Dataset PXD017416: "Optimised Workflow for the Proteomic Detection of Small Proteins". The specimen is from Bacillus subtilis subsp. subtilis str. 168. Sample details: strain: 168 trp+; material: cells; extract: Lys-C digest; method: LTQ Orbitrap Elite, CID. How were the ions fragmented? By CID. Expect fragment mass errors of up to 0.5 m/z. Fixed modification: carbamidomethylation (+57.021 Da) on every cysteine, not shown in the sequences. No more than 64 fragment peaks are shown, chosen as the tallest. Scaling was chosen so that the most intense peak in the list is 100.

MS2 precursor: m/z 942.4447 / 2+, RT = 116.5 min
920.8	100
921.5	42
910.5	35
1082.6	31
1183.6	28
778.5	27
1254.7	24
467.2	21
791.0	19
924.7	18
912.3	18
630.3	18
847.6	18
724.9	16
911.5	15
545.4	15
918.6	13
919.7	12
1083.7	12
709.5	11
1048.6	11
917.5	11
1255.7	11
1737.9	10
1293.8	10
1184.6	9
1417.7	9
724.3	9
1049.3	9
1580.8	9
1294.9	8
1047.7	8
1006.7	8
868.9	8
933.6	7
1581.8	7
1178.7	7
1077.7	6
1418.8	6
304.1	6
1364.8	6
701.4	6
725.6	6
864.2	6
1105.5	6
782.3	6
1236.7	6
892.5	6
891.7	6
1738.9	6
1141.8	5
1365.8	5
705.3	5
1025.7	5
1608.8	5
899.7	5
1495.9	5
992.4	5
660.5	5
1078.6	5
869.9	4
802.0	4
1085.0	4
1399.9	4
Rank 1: (carb)-FIYYATGDSYDRIEK (0.85); alternatively none of these (0.15)
Intensity explained: 45%; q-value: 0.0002; From protein: Chaperone protein HtpG (htpG, P46208); Protein positions: 432-446; Species: Bacillus subtilis; Order not shown by the fragments: G7-D8, S9-Y10, R12-I13
Fragment assignments:
  545.4 y4
  660.5 y5
  910.5 y7
  1082.6 y9
  1183.6 y10
  1254.7 y11
  1417.7 y12
  709.5 y12++
  1580.8 y13
  791.0 y13++
  847.6 y14++
  304.1 b2
  467.2 b3
  630.3 b4
  701.4 b5
  1608.8 b13
  1737.9 b14
  892.5 y7-H2O
  1236.7 y11-H2O
  933.6 p-H2O++
  911.5 y7 isotope
  1083.7 y9 isotope
  1184.6 y10 isotope
  1255.7 y11 isotope
  1418.8 y12 isotope
  1581.8 y13 isotope
  1738.9 b14 isotope